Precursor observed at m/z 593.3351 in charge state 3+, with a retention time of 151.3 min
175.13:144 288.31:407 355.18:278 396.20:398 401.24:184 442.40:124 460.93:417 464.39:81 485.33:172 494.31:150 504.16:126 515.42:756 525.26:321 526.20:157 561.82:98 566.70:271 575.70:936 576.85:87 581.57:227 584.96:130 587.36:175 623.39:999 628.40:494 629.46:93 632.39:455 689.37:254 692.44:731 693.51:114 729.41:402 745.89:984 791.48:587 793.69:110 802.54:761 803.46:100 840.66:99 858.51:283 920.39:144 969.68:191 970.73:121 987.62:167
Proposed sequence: (+229.16)-YAEVVEETLNIIR
How sure: 99%
Modified residues: a TMT 6/10/11-plex tag on the N-terminus; Calculated mass: 1776.9825 Da; Species: Paratrimastix pyriformis; Precursor neutral mass: 1776.983 Da; Stretches of unproven order: Y1-A2, E3-V4
Assigned peaks:
175.13 144 y1
288.31 407 y2
355.18 278 ?
396.20 398 ?
401.24 184 y3
442.40 124 ?
460.93 417 b6^2
464.39 81 b2
485.33 172 y8-18^2
494.31 150 y8^2
504.16 126 ?
515.42 756 y4
525.26 321 b7^2
526.20 157 ?
561.82 98 ?
566.70 271 ?
575.70 936 b8^2
576.85 87 ?
581.57 227 ?
584.96 130 ?
587.36 175 prec-18^3
623.39 999 b9-18^2
628.40 494 y5
629.46 93 y5 iso1
632.39 455 b9^2
689.37 254 b10^2
692.44 731 b4
693.51 114 ?
729.41 402 y6
745.89 984 b11^2
791.48 587 b5
793.69 110 b12-18^2
802.54 761 b12^2
803.46 100 ?
840.66 99 ?
858.51 283 y7
920.39 144 b6
969.68 191 ?
970.73 121 ?
987.62 167 y8

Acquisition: Derived from Paratrimastix pyriformis. The sample: material: cells; tmt channels: differential centrifugation subcellular fractions (LOPIT). The digestion used trypsin. Run on Orbitrap Fusion, fragmented with CID. The fragment scans are low resolution (about ±0.5 m/z).